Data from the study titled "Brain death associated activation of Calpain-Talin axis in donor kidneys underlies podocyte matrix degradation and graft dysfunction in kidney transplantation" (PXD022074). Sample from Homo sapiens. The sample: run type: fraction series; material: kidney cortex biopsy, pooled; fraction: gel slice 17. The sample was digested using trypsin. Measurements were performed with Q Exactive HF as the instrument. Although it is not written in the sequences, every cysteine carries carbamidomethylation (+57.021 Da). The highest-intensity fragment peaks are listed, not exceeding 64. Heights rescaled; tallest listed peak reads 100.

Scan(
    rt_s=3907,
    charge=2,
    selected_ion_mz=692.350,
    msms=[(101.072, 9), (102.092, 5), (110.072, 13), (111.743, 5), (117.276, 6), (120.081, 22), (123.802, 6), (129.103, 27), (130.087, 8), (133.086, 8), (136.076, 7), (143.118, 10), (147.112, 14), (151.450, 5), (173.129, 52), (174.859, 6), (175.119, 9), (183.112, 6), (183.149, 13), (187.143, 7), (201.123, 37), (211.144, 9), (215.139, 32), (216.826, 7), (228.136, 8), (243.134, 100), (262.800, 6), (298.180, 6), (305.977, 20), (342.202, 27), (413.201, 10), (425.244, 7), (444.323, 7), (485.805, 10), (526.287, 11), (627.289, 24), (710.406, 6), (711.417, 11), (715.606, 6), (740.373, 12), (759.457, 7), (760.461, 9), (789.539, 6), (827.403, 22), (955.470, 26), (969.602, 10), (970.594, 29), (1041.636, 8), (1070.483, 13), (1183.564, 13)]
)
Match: SILDQSISSFMR
Match probability: 99%
Mods: none
Explained intensity: 37%
Bond coverage: 7 of 11
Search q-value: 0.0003
Protein's organism: Homo sapiens
Precursor neutral mass: 1382.685 Da
Fragment assignments:
173.129  a2+
201.123  b2+
342.202  int. ILD
955.470  y8+
627.289  y5+
827.403  y7+
120.081  F immonium
1070.483  y9+
1183.564  y10+
740.373  y6+
175.119  y1+
101.072  Q immonium
183.112  b2-H2O+